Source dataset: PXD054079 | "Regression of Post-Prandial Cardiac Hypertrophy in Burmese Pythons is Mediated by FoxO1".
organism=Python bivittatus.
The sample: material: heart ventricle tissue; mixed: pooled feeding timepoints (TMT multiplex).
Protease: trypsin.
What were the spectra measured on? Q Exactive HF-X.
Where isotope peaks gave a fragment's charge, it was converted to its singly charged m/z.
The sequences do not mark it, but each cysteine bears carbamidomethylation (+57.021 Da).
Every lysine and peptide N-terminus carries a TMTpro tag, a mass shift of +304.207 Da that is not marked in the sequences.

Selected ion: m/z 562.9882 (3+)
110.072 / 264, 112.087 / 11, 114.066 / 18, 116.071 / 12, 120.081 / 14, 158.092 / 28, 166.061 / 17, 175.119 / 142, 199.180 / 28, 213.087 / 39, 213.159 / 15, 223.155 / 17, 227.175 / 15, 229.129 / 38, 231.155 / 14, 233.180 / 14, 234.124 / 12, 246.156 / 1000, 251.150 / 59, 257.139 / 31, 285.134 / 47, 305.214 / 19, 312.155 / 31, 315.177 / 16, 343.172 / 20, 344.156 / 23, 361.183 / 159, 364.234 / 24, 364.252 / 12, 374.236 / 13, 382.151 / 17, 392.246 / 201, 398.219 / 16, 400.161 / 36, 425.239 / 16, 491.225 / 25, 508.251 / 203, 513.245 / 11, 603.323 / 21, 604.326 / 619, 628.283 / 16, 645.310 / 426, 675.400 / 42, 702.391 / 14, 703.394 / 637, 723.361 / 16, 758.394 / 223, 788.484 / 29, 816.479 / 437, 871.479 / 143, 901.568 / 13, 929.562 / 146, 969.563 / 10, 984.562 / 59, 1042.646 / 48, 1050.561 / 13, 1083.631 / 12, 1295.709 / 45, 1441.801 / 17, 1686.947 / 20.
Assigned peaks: 175.119 y1 +R | 246.156 y2 +A | 361.183 y3 +N[+0.9840] | 508.251 y4 +F | 645.310 y5 +H | 758.394 y6 +L | 871.479 y7 +L | 984.562 y8 +L | 1083.631 y9 +V | 1295.709 y11 +PD | 392.246 b1 +S | 604.326 b3 +PD | 703.394 b4 +V | 816.479 b5 +L | 929.562 b6 +L | 1042.646 b7 +L | 1441.801 b10 +HFN[+0.9840] | 158.092 y1-NH3 | 229.129 y2-NH3 | 343.172 y3-H2O | 344.156 y3-NH3 | 491.225 y4-NH3 | 628.283 y5-NH3 | 364.252 a1 | 675.400 a4 | 788.484 a5 | 901.568 a6 | 1686.947 p | 199.180 LL-CO internal | 213.087 PD internal | 213.159 VL internal | 223.155 LH-CO internal | 227.175 LL internal | 251.150 LH internal | 257.139 HF-CO internal | 285.134 HF internal | 312.155 PDV internal | 364.234 LLH internal | 398.219 LHF internal | 400.161 HFN[+0.9840] internal | 425.239 PDVL internal | 513.245 LHFN[+0.9840] internal | 110.072 imm(H) | 112.087 imm(R-NH3) | 120.081 imm(F) | 305.214 tag ion
Putative peptide: SPDVLLLHFN[+0.9840]AR (prob. 99%)
Elemental formula: C71[13C]7H124N18[15N]2O21 | Calculated mass: 1685.9425 Da | Matched intensity: 96% | Backbone bonds with an ion: 10 of 11 | Protein match: Galectin (LGALS1, A0A9F2QAS4) | Organism: Python bivittatus | Observed mass: 1685.943 Da | Order not shown by the fragments: P2-D3